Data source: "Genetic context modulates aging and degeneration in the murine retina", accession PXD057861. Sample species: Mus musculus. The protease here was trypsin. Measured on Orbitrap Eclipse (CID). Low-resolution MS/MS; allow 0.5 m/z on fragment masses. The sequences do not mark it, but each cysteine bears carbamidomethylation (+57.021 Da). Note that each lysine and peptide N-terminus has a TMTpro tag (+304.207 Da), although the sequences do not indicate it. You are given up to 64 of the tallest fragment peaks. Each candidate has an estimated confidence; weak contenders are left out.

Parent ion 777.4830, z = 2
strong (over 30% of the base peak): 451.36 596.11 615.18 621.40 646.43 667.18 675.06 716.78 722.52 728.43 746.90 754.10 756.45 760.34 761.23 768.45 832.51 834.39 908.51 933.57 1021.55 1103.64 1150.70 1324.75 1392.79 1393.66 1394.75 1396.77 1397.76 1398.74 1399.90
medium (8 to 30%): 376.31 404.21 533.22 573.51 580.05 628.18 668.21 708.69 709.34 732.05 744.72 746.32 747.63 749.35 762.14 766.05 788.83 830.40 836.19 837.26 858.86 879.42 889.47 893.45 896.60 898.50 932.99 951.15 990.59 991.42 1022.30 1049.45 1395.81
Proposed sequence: VELWTGIK
Certainty: 0.99
Lower-ranked matches: nothing close
PTMs: only the fixed ones; Chemical formula: C61[13C]14H122N12[15N]4O18; Matched intensity: 31%; Bonds covered: 7 of 7; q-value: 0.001; Source protein: Selenoprotein H (Selenoh, Q3UQA7); Position in protein: 85-92; Protein's organism: Mus musculus
Fragment matches:
ion	m/z
a1	376.31
b1	404.21
y1	451.36
b2	533.22
y3	621.40
b3	646.43
y4	722.52
prec-H2O 2+	768.45
b4	832.51
y5	908.51
b5	933.57
b6	990.59
y6	1021.55
b7	1103.64
y7	1150.70